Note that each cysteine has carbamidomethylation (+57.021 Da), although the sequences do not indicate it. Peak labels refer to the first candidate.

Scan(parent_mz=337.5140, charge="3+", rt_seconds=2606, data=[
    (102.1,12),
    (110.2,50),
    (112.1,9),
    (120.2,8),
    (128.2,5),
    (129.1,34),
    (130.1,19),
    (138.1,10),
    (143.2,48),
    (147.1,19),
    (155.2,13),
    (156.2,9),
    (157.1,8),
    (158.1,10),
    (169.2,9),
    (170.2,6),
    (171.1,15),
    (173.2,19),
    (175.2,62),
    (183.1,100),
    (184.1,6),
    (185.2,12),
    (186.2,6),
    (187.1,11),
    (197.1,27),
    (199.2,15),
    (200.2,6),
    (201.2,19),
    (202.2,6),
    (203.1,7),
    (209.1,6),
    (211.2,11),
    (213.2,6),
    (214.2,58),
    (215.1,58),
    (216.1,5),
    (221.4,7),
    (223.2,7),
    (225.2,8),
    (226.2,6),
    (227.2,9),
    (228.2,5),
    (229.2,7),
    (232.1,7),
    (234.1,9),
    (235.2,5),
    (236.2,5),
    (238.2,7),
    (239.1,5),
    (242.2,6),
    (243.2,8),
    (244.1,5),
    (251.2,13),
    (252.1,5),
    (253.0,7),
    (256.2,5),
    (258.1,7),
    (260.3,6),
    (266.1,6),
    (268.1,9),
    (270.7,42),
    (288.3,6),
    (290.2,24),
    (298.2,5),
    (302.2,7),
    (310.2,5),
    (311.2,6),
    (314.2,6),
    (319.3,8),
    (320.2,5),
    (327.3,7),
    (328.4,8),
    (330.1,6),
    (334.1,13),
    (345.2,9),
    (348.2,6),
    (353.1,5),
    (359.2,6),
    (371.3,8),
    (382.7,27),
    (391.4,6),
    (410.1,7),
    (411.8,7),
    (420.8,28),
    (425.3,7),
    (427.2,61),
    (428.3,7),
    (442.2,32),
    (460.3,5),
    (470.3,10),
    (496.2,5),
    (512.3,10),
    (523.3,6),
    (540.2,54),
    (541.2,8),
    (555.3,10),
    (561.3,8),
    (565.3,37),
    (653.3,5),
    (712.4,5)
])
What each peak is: y(1) +R (175.2) | y(2) +D (290.2) | y(3) +H (427.2) | y(3)²⁺ (214.2) | y(4) +L (540.2) | y(4)²⁺ (270.7) | y(5) +I (653.3) | b(2) +EV (229.2) | y(1)-NH3 (158.1) | a(1) (102.1) | a(2) (201.2) | imm. H (110.2) | y(3) 13C (428.3) | y(4) 13C (541.2)
Candidate peptides:
#1 EVEILHDR - secure, 99%
Modifications: none
Chemical formula: C43H71N13O15
Backbone bonds with an ion: 6 of 7
Residues the ladder does not order: E1-V2

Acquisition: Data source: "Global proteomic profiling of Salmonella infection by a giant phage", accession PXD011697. Sample source (organism): Salmonella phage SPN3US. Digestion protease: trypsin. MS instrument: Orbitrap Fusion Lumos. The fragment scans are low resolution (about ±0.5 m/z).